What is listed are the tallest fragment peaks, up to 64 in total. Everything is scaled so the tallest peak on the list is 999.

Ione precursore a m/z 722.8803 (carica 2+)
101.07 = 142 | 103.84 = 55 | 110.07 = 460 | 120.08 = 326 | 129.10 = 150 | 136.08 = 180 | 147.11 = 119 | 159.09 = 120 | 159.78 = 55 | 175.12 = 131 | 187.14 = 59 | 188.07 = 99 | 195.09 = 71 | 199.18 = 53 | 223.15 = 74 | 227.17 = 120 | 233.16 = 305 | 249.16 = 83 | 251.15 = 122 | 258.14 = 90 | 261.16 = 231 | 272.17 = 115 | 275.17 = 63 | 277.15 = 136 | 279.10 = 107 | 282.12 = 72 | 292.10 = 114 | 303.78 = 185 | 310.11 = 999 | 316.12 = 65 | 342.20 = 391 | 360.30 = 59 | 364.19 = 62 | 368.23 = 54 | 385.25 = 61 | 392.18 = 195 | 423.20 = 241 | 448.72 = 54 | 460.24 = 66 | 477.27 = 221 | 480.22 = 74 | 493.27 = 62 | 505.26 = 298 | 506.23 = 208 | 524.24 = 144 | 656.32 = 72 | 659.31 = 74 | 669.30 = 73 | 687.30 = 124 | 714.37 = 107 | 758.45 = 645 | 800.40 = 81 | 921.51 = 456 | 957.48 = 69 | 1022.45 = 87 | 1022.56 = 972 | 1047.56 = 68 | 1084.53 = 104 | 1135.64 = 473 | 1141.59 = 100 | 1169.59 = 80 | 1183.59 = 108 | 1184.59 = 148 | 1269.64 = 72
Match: DGHLTYPYLLPR, probability 0.99
Elemental formula: C68H101N17O18; Calculated monoisotopic mass: 1443.7510 Da; Precursor mass error: -3.5 ppm; Matched intensity: 58%; Protein match: Uncharacterized protein LOC116308077 (LOC116308077, A0A6P8J941); Precursor neutral mass: 1443.746 Da
Labelled peaks: H immonium (110.07), Y immonium (136.08), y1 (175.12), internal-GH (195.09), internal-LL-28 (199.18), internal-HL-28 (223.15), internal-LL (227.17), internal-YL-28 (249.16), internal-HL (251.15), y2 (272.17), internal-YL (277.15), a3 (282.12), b3-18 (292.10), b3 (310.11), y3-17 (368.23), y3 (385.25), b4 (423.20), b5-18 (506.23), b5 (524.24), a6 (659.31), b6-18 (669.30), b6 (687.30), precursor-17^2 (714.37), y6 (758.45), y7 (921.51), y8 (1022.56), y9 (1135.64)

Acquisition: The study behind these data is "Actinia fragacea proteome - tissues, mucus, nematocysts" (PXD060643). The origin of the sample is Actinia fragacea. Protease: trypsin. Fragmentation by HCD; spectra measured on Q Exactive HF.